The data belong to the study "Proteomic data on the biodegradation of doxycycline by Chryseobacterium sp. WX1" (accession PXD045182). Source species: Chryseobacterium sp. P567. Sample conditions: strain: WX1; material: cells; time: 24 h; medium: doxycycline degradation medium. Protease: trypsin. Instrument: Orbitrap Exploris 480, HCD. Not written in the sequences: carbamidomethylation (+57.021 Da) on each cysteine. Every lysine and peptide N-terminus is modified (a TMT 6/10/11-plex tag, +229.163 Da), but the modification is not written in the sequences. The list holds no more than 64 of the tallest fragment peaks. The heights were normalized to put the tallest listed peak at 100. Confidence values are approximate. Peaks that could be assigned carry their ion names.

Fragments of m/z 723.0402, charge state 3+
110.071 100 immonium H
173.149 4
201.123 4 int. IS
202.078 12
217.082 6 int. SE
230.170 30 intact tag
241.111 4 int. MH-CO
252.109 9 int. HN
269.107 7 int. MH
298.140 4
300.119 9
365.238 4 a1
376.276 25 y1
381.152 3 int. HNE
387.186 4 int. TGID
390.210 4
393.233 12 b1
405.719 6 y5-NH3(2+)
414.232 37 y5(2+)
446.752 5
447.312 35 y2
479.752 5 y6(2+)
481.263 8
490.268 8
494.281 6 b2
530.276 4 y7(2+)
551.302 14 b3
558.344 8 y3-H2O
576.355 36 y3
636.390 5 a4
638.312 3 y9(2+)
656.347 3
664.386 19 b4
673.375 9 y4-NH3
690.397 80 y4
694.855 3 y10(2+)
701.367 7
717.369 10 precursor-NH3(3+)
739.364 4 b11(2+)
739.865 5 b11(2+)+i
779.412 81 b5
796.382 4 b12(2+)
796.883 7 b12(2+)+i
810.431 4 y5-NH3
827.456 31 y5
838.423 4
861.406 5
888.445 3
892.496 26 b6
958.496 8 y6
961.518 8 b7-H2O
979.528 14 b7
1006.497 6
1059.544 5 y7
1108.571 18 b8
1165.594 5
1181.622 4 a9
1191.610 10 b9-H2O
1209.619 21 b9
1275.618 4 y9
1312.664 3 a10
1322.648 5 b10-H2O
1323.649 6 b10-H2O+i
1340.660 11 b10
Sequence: YTGIDISETMHNEAK [firm, 99%]
Calculated mass: 2166.1033 Da
Precursor mass error: -2.1 ppm
Bond coverage: 14 of 14
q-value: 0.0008
Protein: Class I SAM-dependent methyltransferase (EU348_08905, A0A411DLR3)
Precursor neutral mass: 2166.099 Da
Residues the ladder does not order: none